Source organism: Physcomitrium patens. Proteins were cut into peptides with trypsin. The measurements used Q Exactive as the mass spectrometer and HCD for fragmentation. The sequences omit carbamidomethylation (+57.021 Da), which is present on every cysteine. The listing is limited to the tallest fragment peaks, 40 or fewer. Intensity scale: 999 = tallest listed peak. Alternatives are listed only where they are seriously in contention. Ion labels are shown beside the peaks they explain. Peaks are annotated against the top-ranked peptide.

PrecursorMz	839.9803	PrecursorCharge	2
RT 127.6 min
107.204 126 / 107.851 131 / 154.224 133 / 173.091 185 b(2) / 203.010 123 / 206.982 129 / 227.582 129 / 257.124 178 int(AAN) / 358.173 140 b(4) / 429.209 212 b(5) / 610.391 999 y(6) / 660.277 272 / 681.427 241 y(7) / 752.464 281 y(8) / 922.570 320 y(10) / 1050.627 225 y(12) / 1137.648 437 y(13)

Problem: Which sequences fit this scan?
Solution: TAANALSGAAVAAPPVAVK (confidence 99%)

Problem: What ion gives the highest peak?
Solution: It is y(6) at m/z 610.391: the last 6 residues (PPVAVK), charge 1+.